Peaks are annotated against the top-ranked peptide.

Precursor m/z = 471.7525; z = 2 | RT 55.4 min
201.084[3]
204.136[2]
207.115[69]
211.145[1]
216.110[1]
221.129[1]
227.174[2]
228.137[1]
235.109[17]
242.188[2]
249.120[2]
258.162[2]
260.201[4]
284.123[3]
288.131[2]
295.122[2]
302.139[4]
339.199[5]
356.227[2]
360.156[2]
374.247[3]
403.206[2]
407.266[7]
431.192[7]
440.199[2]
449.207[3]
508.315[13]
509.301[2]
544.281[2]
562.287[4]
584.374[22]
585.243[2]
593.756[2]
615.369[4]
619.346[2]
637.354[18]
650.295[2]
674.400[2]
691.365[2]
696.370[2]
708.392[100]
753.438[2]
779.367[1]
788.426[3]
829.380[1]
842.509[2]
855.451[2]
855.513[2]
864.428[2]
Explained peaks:
708.392: y6+
207.115: a2+
637.354: y5+
235.109: b2+
508.315: y4+
407.266: y3+
260.201: y2+
449.207: int. FAET
619.346: y5-H2O+
242.188: y2-H2O+
855.451: y7+
288.131: b3-H2O+
691.365: y6-NH3+
Peptide candidates:
#1 SFAETFLK (near certain)
Elemental formula: C45H67N9O13 | Matched intensity: 70% | Cleavages seen: 6 of 7 | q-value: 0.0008 | Observed mass: 941.490 Da | Order not fixed by the main ion series: L7-K8

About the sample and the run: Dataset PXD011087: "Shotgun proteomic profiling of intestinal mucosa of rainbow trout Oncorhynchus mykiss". The sample analysed here came from Oncorhynchus mykiss. The sample: material: posterior intestinal mucosa; treatment: mock exposure (sterile tryptic soya broth); time: 3 days post exposure; extract: FASP tryptic digest. Peptides were generated by digestion with trypsin. Analysis was carried out on TripleTOF 5600.